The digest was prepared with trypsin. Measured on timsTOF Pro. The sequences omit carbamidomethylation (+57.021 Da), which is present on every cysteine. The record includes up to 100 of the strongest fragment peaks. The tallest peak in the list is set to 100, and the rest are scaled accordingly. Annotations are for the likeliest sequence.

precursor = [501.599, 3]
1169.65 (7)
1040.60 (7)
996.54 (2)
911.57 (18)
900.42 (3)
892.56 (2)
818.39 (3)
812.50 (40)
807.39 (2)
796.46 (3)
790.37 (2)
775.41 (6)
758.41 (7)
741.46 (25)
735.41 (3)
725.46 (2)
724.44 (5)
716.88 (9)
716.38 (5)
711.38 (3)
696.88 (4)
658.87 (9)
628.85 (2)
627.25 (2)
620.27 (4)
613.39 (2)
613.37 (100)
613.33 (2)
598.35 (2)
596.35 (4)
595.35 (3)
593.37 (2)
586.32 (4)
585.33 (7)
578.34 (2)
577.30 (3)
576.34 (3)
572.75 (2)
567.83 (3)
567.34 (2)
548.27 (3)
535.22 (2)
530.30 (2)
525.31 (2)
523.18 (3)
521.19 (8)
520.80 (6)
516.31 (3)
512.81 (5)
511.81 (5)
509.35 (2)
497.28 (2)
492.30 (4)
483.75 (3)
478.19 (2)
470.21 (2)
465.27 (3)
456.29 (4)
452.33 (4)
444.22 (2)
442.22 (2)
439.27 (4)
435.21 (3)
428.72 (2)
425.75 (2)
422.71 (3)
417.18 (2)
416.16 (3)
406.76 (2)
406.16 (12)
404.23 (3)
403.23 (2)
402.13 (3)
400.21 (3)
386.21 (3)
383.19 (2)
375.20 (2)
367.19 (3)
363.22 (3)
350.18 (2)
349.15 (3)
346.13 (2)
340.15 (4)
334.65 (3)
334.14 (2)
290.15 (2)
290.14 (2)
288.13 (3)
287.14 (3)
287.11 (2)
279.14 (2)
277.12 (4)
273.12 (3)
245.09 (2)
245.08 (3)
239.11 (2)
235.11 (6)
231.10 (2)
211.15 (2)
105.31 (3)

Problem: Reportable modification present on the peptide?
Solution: None.

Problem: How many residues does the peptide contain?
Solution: Length: 13 residues.

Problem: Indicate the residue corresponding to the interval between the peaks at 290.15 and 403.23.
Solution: For a gap of 113.08, the match is leucine or isoleucine (L/I), with residue mass 113.08.

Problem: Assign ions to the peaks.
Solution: 613.37 y5 | 812.50 y7 | 741.46 y6 | 911.57 y8 | 406.16 FEE internal | 658.87 y11^2 | 521.19 DFEE internal | 1040.60 y9 | 585.33 y10^2 | 1169.65 y10 | 520.80 y9^2 | 511.81 y9-H2O^2 | 716.38 y12^2 | 724.44 y6-NH3 | 456.29 y8^2 | 277.12 FE internal | 516.31 y4 | 386.21 y3-NH3 | 595.35 y5-H2O | 273.12 y2-NH3 | 290.15 y2 | 406.76 y7^2 | 211.15 PL internal | 403.23 y3 | 334.14 b3

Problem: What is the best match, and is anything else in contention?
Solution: ADFEEVAKPLLDR [very high]

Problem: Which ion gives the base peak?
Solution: What appears at m/z 613.37 is y5, namely the last 5 residues (PLLDR), charge 1+.